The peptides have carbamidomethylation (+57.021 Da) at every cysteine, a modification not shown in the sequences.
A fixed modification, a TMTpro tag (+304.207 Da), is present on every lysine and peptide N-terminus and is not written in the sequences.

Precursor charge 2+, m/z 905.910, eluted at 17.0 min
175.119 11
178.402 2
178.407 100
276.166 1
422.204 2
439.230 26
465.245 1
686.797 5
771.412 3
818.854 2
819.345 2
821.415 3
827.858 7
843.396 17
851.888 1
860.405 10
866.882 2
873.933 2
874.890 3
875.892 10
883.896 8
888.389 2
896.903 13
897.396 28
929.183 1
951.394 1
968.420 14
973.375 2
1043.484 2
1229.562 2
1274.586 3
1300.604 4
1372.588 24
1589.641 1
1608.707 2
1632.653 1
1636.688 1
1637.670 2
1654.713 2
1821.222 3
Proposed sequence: CLQDNNWDYTR plus a sodium ion in place of a proton (+21.982 Da), site not determined
Estimated confidence: 0.90
Not ruled out: -
Source protein: Nuclear RNA export factor 1 (NXF1, Q9UBU9)
Protein positions: 588-598
Measured neutral mass: 1809.805 Da
Labelled peaks:
m/z 175.119: y1
m/z 276.166: y2
m/z 422.204: y3-NH3
m/z 439.230: y3
m/z 465.245: b1
m/z 843.396: b4
m/z 896.903: p-H2O++
m/z 897.396: p-NH3++
m/z 951.394: y7-NH3
m/z 968.420: y7
m/z 1372.588: b8
m/z 1608.707: a10
m/z 1636.688: b10

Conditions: The sample material stems from Homo sapiens. Digestion: trypsin. Peptides were fragmented with HCD and the spectra were recorded on Orbitrap Fusion Lumos.